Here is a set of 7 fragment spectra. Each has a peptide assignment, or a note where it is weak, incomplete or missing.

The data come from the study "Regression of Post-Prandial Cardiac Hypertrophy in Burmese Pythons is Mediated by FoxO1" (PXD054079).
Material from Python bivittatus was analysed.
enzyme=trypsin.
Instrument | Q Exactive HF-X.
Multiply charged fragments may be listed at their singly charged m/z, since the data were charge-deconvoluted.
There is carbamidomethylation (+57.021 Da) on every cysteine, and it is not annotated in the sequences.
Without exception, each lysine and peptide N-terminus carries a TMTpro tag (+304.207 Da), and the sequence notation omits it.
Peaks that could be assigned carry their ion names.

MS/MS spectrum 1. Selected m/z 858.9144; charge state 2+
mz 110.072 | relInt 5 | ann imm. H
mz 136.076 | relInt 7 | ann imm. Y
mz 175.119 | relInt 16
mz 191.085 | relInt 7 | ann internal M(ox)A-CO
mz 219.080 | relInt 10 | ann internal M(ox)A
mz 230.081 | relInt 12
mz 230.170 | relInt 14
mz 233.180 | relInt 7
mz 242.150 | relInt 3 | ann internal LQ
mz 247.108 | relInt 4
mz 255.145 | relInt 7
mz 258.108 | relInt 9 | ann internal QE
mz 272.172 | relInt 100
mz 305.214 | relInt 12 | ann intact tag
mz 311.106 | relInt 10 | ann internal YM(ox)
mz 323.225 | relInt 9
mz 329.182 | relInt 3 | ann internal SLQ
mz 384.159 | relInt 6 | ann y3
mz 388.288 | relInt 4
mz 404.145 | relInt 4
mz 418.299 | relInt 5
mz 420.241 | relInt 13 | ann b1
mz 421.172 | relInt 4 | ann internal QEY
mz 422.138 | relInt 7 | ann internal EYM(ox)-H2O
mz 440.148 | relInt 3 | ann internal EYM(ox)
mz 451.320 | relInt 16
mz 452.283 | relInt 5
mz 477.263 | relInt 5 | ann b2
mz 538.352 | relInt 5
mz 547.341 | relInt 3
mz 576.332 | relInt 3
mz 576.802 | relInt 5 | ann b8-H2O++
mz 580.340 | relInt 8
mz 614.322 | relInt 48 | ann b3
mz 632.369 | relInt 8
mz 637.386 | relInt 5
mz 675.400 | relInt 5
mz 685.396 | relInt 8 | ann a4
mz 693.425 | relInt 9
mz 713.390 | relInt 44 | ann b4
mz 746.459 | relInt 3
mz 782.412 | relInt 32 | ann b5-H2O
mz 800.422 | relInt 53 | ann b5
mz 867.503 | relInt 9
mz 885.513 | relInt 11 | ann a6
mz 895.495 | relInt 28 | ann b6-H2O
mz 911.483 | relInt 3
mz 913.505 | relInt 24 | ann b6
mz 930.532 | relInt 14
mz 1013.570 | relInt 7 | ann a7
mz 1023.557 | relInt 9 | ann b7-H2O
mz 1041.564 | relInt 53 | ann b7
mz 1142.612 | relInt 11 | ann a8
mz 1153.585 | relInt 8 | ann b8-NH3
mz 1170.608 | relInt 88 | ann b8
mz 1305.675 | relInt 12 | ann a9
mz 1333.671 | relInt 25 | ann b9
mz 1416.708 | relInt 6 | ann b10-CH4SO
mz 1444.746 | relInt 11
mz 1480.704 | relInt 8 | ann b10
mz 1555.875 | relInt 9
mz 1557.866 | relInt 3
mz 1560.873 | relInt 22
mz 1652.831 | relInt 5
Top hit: DGHVSLQEYM(ox)AF - secure, 99%
PTMs: oxidation on M10; Monoisotopic mass: 1715.8150 Da; Precursor error: -0.4 ppm; Backbone bonds with an ion: 10 of 11; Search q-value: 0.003; Protein match: Spectrin alpha chain, non-erythrocytic 1 (SPTAN1, A0A9F2WB58); Residues: 2421-2432

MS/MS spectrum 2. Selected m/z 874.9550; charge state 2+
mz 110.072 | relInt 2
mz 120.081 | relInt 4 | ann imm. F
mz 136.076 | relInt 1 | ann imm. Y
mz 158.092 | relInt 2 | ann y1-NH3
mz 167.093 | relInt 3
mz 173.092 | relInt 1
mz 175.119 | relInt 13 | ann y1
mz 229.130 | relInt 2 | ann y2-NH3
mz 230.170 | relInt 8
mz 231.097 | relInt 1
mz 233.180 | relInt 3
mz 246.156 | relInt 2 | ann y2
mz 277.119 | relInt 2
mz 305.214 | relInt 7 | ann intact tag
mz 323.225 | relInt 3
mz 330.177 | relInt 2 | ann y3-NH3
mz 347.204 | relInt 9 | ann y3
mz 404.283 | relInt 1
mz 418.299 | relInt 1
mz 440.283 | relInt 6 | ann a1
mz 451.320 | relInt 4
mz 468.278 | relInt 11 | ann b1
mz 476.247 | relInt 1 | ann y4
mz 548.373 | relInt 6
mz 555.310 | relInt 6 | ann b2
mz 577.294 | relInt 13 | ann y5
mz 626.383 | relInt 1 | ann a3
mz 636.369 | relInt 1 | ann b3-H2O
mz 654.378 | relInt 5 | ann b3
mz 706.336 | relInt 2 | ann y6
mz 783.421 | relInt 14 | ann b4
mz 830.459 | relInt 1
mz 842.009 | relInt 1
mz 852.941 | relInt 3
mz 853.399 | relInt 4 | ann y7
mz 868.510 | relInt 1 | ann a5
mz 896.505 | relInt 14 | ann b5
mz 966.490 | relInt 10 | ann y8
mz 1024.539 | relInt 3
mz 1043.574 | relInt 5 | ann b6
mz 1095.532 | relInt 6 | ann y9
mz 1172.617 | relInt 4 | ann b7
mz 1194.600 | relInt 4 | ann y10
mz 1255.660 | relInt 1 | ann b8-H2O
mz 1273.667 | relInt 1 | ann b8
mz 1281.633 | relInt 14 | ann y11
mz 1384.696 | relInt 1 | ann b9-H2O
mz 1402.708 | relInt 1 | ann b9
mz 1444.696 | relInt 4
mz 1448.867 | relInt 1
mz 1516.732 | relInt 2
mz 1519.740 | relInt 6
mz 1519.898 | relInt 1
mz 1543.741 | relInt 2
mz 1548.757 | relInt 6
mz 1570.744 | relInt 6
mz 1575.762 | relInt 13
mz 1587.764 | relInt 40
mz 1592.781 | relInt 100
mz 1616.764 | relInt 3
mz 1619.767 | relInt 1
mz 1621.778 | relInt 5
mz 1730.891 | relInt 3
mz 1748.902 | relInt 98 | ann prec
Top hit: YSVEIFETETAR - secure, 99%
PTMs: only the fixed ones; Monoisotopic mass: 1747.8953 Da; Precursor error: +0.1 ppm; Backbone bonds with an ion: 11 of 11; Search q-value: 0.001; Protein match: Titin (TTN, A0A9F5I8Y1); Residues: 11406-11417

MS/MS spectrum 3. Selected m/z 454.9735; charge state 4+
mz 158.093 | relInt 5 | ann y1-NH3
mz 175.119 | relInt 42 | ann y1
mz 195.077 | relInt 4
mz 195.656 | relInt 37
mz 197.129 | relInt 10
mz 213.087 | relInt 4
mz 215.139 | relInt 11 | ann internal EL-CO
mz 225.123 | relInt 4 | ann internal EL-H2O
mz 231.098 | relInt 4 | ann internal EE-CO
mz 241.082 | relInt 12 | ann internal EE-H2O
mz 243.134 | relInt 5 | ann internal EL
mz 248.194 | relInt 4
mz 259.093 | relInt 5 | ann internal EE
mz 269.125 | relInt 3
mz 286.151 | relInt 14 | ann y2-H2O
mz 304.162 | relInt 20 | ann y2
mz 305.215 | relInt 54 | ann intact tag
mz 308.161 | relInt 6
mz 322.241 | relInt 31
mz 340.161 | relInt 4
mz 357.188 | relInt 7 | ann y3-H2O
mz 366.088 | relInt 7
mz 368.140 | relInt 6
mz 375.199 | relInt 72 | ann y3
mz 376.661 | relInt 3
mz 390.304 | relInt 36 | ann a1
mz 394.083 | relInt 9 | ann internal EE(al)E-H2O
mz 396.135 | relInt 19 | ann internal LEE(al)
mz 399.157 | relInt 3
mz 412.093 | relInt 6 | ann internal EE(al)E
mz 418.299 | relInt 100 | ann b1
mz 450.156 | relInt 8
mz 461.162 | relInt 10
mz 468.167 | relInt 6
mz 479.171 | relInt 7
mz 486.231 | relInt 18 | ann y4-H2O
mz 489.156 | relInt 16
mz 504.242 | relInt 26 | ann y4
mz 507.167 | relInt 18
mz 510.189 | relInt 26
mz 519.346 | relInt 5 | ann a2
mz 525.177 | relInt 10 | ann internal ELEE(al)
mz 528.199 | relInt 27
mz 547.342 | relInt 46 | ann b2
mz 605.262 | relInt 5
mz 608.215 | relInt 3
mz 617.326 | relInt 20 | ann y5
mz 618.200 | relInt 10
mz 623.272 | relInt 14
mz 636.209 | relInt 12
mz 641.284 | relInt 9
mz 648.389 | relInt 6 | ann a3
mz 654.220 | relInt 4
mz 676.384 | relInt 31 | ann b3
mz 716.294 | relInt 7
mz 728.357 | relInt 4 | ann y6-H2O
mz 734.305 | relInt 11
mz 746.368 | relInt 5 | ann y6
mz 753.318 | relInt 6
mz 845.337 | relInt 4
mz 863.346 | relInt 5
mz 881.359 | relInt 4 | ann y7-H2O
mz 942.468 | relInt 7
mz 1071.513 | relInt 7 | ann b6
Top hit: IEELEEELEAER, carrying an aluminium ion in place of three protons (+23.958 Da) at an undetermined site - uncertain, 45%; or IEELEEEIEAER and an aluminium ion in place of three protons (+23.958 Da), position not fixed by the fragments - uncertain, 45%

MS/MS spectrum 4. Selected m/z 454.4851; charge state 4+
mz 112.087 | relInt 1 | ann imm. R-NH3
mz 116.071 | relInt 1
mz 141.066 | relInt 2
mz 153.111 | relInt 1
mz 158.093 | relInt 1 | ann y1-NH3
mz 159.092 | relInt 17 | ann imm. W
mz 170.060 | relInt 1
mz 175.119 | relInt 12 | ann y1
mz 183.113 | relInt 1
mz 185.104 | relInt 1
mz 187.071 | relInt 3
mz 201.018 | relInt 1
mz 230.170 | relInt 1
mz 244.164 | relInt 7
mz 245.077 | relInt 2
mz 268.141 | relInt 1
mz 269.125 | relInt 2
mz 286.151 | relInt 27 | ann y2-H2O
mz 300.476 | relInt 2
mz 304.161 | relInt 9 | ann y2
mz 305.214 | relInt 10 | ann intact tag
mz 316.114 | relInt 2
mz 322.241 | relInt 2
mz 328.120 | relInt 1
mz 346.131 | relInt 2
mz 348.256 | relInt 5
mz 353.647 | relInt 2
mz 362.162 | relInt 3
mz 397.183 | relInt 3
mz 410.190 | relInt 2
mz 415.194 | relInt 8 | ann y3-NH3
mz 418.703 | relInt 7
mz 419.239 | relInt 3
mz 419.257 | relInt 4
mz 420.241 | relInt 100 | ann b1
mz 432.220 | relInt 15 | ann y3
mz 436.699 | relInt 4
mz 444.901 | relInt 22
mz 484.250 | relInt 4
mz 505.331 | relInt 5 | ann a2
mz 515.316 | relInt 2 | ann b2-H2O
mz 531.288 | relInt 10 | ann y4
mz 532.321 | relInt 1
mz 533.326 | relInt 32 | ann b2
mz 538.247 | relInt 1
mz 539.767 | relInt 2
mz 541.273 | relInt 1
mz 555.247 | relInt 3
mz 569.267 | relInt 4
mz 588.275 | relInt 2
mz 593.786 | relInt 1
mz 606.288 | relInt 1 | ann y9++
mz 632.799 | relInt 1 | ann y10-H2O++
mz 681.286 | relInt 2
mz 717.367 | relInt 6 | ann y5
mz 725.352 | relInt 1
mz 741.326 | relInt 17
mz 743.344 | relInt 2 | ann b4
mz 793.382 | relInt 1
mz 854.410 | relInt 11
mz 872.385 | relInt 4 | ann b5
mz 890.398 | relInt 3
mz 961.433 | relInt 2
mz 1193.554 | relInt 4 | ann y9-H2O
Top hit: DLADELLWVQER, carrying an aluminium ion in place of three protons (+23.958 Da) at an undetermined site - probable, 90%
Protein match: Spectrin beta chain, erythrocytic-like (LOC103067093, A0A9F2WA83); Residues: 1210-1221

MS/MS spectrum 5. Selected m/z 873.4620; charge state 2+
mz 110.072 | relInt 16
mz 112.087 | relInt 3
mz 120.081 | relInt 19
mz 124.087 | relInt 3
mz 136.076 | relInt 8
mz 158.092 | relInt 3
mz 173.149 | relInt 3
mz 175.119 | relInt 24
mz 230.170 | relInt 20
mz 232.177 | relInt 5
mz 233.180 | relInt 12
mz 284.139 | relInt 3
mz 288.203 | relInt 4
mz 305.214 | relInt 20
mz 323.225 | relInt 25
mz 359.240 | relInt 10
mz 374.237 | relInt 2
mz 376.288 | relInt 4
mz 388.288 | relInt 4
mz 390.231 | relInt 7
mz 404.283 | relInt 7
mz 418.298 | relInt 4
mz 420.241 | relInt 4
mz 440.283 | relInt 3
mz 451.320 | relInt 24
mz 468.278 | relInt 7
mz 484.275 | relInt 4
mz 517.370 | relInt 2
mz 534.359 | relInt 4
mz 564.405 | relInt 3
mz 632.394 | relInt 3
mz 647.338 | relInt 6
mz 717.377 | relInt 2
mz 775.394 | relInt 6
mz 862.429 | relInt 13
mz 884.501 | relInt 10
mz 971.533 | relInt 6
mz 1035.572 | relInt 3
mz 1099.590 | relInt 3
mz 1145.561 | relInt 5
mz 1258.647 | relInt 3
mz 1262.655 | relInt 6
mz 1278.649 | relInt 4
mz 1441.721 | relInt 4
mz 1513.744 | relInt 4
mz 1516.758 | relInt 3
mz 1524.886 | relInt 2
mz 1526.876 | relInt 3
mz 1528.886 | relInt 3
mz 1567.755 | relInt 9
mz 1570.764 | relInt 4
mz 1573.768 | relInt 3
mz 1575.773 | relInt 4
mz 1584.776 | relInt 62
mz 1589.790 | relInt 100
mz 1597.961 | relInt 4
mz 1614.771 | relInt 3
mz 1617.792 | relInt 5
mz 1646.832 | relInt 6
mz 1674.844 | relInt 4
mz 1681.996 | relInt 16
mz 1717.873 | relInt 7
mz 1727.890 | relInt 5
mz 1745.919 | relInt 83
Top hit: unidentified

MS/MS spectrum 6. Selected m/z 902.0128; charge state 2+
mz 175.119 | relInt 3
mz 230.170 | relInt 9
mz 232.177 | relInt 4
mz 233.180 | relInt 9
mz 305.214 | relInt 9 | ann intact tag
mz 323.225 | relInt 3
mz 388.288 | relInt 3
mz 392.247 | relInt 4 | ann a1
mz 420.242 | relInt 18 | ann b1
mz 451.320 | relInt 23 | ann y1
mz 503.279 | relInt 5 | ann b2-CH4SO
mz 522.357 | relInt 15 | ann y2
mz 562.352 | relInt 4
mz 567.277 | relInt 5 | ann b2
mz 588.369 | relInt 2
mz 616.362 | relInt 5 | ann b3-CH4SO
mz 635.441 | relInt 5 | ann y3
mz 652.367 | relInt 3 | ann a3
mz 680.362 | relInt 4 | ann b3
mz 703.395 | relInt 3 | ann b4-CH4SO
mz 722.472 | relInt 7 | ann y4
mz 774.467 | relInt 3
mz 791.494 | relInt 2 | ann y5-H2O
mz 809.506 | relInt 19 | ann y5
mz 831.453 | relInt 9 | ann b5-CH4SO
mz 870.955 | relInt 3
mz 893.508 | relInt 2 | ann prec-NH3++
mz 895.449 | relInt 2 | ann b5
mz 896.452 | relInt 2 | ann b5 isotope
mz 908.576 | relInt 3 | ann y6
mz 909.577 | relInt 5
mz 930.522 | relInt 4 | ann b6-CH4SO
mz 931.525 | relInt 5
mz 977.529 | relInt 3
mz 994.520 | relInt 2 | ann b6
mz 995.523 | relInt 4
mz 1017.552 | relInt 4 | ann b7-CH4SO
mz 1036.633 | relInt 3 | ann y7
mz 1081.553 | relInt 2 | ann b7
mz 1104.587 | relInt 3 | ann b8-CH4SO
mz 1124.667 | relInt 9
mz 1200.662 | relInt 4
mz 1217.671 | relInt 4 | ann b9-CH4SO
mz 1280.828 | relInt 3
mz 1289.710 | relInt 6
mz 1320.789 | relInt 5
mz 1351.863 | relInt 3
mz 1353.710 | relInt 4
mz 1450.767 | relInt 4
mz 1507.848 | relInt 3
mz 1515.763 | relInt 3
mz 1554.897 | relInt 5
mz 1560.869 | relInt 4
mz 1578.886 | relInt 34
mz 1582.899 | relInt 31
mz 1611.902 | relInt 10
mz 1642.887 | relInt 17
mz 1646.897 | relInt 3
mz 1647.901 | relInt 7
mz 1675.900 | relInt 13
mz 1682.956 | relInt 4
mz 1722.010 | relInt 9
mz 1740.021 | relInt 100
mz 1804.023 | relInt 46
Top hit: N(deam)M(ox)ISQVSSLAK - secure, 99%
PTMs: deamidation on N1 and oxidation on M2; Monoisotopic mass: 1802.0105 Da; Precursor error: +0.3 ppm; Backbone bonds with an ion: 10 of 10; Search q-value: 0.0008; Protein match: Titin (TTN, A0A9F5I8Y1); Residues: 32106-32116

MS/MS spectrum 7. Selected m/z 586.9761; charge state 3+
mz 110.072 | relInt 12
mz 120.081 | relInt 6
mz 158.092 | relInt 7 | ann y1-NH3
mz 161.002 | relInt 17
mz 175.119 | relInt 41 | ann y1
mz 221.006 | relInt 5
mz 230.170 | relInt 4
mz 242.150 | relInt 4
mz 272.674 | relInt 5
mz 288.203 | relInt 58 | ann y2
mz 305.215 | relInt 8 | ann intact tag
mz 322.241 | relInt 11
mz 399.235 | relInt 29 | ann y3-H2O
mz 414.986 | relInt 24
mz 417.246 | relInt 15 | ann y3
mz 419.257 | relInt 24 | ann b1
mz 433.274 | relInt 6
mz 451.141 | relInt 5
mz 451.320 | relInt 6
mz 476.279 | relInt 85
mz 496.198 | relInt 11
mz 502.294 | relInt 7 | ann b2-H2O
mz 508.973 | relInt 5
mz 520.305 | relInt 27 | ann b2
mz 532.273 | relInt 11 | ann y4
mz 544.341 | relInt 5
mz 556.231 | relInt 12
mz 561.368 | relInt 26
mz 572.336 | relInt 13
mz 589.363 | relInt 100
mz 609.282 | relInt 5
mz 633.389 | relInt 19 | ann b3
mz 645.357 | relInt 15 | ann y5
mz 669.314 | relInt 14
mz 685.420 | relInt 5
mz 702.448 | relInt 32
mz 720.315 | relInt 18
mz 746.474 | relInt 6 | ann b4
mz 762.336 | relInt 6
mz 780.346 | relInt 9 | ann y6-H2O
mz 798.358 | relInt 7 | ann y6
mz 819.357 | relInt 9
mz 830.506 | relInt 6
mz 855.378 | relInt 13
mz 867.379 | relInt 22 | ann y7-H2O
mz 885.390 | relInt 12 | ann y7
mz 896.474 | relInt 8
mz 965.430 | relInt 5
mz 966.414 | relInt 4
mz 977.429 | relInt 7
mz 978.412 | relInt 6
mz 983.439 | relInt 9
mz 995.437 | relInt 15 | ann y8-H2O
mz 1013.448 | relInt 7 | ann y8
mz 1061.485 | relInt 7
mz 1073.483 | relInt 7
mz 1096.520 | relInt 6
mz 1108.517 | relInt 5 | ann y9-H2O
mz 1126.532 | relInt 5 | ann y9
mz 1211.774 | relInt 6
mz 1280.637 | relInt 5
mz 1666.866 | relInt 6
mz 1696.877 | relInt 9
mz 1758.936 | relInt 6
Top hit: NTLLQSELDELR with an aluminium ion in place of three protons (+23.958 Da); the site is not settled - probable, 90%
Protein match: Myosin heavy chain, cardiac muscle isoform isoform X3 (LOC103050634, A0A9F2QWV4); Residues: 1768-1779